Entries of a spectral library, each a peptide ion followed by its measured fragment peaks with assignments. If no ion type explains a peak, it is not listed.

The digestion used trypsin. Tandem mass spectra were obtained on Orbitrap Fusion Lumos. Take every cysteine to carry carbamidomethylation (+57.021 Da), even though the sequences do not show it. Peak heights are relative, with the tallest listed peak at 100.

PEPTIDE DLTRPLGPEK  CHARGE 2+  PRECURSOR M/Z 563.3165
127.09;2.3 <int GP-CO>
129.10;25.1 <y1-H2O+>
130.09;24.4 <y1-NH3+>
147.11;40.8 <y1+>
155.08;3.6 <int GP>
199.11;2.9 <int PE-CO>
201.12;54.8 <a2+>
227.10;6.6 <int PE>
229.12;11.9 <b2+>
258.14;3.5 <y2-H2O+>
276.15;3.9 <y2+>
284.12;5.5 <int GPE>
330.17;3.1 <b3+>
355.20;2.8 <y3-H2O+>
371.24;1.7 <int LTR>
373.21;18.1 <y3+>
412.22;3.1 <y4-H2O+>
430.23;26.3 <y4+>
458.27;2.2 <a4+>
486.27;24.8 <b4+>
494.26;2.5 <int PLGPE>
640.37;25.7 <y6+>
668.41;18.8 <a6+>
696.40;25.6 <b6+>
725.43;7.9 <a7+>
735.41;2.3 <b7-H2O+>
736.40;3.0 <b7-NH3+>
753.42;100.0 <b7+>
779.45;4.3 <y7-NH3+>
796.47;10.6 <y7+>
850.48;5.7 <b8+>
879.50;4.9 <y8-H2O+>
880.49;2.3 <y8-NH3+>
897.51;57.4 <y8+>
951.52;33.7 <a9+>
961.51;5.0 <b9-H2O+>
979.52;72.8 <b9+>
992.58;4.9 <y9-H2O+>
1010.60;50.6 <y9+>
Probability correct: 99%

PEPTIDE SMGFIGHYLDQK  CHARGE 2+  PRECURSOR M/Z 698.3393
110.07;9.3 <imm(H)>
120.08;19.7 <imm(F)>
129.10;27.3 <y1-H2O+>
130.09;13.1 <y1-NH3+>
147.11;21.1 <y1+>
177.10;14.9 <int GF-CO>
191.08;78.1 <a2+>
195.09;15.6 <int GH>
205.10;6.7 <int GF>
219.08;42.7 <b2+>
257.16;34.4 <y2-H2O+>
258.14;63.2 <y2-NH3+>
275.17;35.1 <y2+>
276.10;84.0 <b3+>
301.13;8.5 <int HY>
308.17;9.6 <int IGH>
336.14;7.3 <int MGF>
358.15;28.1 <int GHY>
390.20;20.4 <y3+>
395.17;46.9 <a4+>
423.17;24.0 <b4+>
471.23;21.0 <int IGHY>
503.28;24.3 <y4+>
529.24;18.0 <int HYLD>
666.35;39.8 <y5+>
702.34;13.8 <a7+>
730.33;19.4 <b7+>
803.40;29.7 <y6+>
842.41;5.3 <y7-H2O+>
843.41;9.1 <y7-NH3+>
860.43;100.0 <y7+>
865.40;9.4 <a8+>
893.40;17.6 <b8+>
973.51;56.4 <y8+>
1006.48;8.2 <b9+>
1120.58;12.3 <y9+>
1121.51;33.4 <b10+>
1159.58;7.3 <y10-H2O+>
1177.60;71.4 <y10+>
1249.56;6.1 <b11+>
1308.64;7.7 <y11+>
1395.68;33.2 <p+>
Probability correct: 99%